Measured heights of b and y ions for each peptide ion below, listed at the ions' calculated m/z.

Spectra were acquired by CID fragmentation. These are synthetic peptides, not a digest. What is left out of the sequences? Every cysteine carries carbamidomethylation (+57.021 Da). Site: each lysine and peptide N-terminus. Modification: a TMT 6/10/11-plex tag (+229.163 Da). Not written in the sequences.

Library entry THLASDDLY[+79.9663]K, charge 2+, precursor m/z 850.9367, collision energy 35
331.218 [13](b1) 370.219 [2](b5(2+))
376.276 [74](y1) 468.277 [21](b2)
481.725 [2](y5(2+)) 485.246 [3](b7(2+))
525.241 [3](y6(2+)) 541.788 [4](b8(2+))
581.361 [37](b3) 617.302 [6](y8(2+))
619.305 [18](y2) 652.398 [36](b4)
663.302 [20](b9(2+)) 685.831 [11](y9(2+))
732.389 [100](y3) 739.430 [16](b5)
854.457 [6](b6) 962.443 [17](y5)
969.484 [63](b7) 1049.475 [37](y6)
1082.568 [9](b8) 1120.512 [44](y7)
1233.597 [18](y8) 1325.598 [22](b9)
1370.656 [9](y9)

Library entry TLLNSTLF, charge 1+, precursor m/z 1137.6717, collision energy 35
331.218 [11](b1) 444.302 [51](b2)
557.386 [49](b3) 581.293 [2](y5)
671.429 [57](b4) 694.377 [4](y6)
758.461 [43](b5) 807.461 [4](y7)
859.509 [100](b6) 972.593 [85](b7)

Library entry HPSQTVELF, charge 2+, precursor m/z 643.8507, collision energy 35
279.170 [3](y2) 367.229 [6](b1)
390.714 [4](b5(2+)) 408.213 [2](y3)
440.248 [6](b6(2+)) 504.769 [100](b7(2+))
551.314 [1](b3) 561.311 [81](b8(2+))
679.372 [3](b4) 780.420 [3](b5)
879.489 [12](b6) 920.472 [4](y8)
1008.531 [8](b7)

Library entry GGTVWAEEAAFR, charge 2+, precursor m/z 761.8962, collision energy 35
287.192 [11](b1) 322.187 [7](y2)
344.213 [23](b2) 361.677 [4](y6(2+))
393.224 [7](y3) 445.261 [46](b3)
464.262 [86](y4) 539.769 [4](y9(2+))
544.329 [84](b4) 590.293 [4](y10(2+))
593.304 [84](y5) 722.347 [23](y6)
730.409 [100](b5) 793.384 [43](y7)
801.446 [64](b6) 930.488 [98](b7)
979.463 [77](y8) 1059.531 [84](b8)
1078.532 [27](y9) 1130.568 [41](b9)
1179.579 [12](y10) 1201.605 [48](b10)
1236.601 [20](y11) 1348.673 [27](b11)

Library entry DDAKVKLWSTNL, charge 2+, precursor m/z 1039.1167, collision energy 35
345.197 [7](b1) 460.224 [17](b2)
531.261 [2](b3) 545.827 [1](y7(2+))
672.926 [31](b6(2+)) 729.468 [33](b7(2+))
733.388 [1](y6) 773.990 [3](y9(2+))
809.508 [56](y10(2+)) 822.508 [28](b8(2+))
866.024 [24](b9(2+)) 867.022 [50](y11(2+))
888.519 [15](b4) 916.548 [14](b10(2+))
973.569 [100](b11(2+)) 987.588 [12](b5)
1090.646 [15](y7) 1189.714 [8](y8)
1344.845 [6](b6) 1457.929 [4](b7)
1546.972 [2](y9) 1618.009 [11](y10)
1733.036 [5](y11)

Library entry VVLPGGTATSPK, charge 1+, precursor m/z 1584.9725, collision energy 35
473.328 [13](y2) 541.391 [14](b3)
560.361 [6](y3) 661.408 [5](y4)
695.465 [2](b5) 732.445 [5](y5)
752.487 [2](b6) 833.493 [3](y6)
853.534 [5](b7) 890.514 [4](y7)
924.572 [8](b8) 947.536 [4](y8)
1025.619 [15](b9) 1044.589 [100](y9)
1112.651 [25](b10) 1157.673 [26](y10)
1209.704 [1](b11) 1256.741 [24](y11)

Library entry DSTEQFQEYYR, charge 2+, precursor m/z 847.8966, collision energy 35
338.182 [7](y2) 345.197 [46](b1)
432.229 [17](b2) 501.246 [71](y3)
533.277 [23](b3) 630.288 [19](y4)
662.319 [76](b4) 675.802 [1](y10(2+))
758.347 [25](y5) 790.378 [88](b5)
905.415 [35](y6) 937.446 [49](b6)
1033.474 [61](y7) 1065.505 [51](b7)
1162.516 [23](y8) 1194.548 [100](b8)
1263.564 [28](y9) 1350.596 [91](y10)
1357.611 [39](b9) 1520.674 [30](b10)

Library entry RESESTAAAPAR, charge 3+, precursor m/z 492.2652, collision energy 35
172.108 [4](y3(2+)) 175.119 [26](y1)
193.639 [1](b1(2+)) 207.627 [2](y4(2+))
243.145 [1](y5(2+)) 246.156 [2](y2)
258.161 [9](b2(2+)) 278.664 [5](y6(2+))
301.677 [13](b3(2+)) 329.188 [3](y7(2+))
343.209 [25](y3) 366.198 [46](b4(2+))
372.704 [5](y8(2+)) 386.271 [6](b1)
409.714 [19](b5(2+)) 414.246 [37](y4)
437.225 [16](y9(2+)) 460.238 [49](b6(2+))
480.741 [84](y10(2+)) 485.283 [45](y5)
495.756 [11](b7(2+)) 515.314 [5](b2)
531.275 [61](b8(2+)) 545.262 [6](y11(2+))
556.320 [33](y6) 566.793 [100](b9(2+))
602.346 [6](b3) 615.320 [25](b10(2+))
650.838 [83](b11(2+)) 657.368 [22](y7)
731.389 [3](b4) 744.400 [21](y8)
818.421 [1](b5) 873.442 [1](y9)
919.468 [3](b6) 960.474 [2](y10)
990.505 [2](b7) 1061.542 [2](b8)
1132.580 [2](b9)